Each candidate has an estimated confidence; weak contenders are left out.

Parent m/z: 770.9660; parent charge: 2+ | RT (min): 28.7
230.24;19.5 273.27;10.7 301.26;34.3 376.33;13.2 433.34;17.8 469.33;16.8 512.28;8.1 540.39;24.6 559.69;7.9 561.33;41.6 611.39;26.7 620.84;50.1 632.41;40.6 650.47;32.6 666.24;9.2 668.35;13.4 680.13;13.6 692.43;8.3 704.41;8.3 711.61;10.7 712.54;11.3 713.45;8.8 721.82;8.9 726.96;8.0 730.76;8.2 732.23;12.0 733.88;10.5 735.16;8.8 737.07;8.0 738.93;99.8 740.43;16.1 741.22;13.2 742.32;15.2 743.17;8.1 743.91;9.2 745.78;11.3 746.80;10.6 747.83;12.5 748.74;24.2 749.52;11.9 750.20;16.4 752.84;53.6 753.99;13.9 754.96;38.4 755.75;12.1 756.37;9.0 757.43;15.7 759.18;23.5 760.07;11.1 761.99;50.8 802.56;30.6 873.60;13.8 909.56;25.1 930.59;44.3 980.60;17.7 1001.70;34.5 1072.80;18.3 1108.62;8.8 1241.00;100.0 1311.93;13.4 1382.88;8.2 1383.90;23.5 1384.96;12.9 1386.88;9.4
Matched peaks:
* 273.27 = a1
* 301.26 = b1
* 376.33 = y1
* 433.34 = y2
* 469.33 = b3
* 512.28 = a4
* 540.39 = b4
* 561.33 = y4
* 611.39 = b5
* 620.84 = y12++
* 632.41 = y5
* 650.47 = b6-H2O
* 668.35 = b6
* 761.99 = precursor-H2O++
* 802.56 = y6
* 873.60 = y7
* 909.56 = b8
* 930.59 = y8
* 980.60 = b9
* 1001.70 = y9
* 1072.80 = y10
* 1108.62 = b11
* 1241.00 = y12
Sequence: [TMT6plex]-APAAAGAK[Acetyl]AGAGK[TMT6plex], 99%
Mods: a TMT 6/10/11-plex tag on the N-terminus, acetylation on K8 and a TMT 6/10/11-plex tag on K13 | Elemental formula: C62[13C]8H119N17[15N]2O19 | Calculated mass: 1539.9139 Da | Precursor mass error: +2.3 ppm | Matched intensity: 51% | Bond coverage: 10 of 12 | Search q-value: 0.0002 | Source protein: Transcription factor SOX-11 (SOX11, P35716) | Protein's organism: Homo sapiens | Order taken from the database: P2-A3, G10-A11

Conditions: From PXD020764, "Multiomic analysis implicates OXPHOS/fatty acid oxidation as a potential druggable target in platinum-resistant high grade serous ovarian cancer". This one is from Homo sapiens. Sample details: material: cells; health: high grade serous ovarian cancer; extract: acetyl-lysine peptide enrichment (acetylome); multiplexed conditions: cell line pairs (platinum-sensitive and resistant), carboplatin 8 h, 24 h or vehicle, plus bridge channel. enzyme=trypsin. Mass spectrometer Orbitrap Fusion, fragmentation CID. Fragment m/z values are accurate only to about 0.5.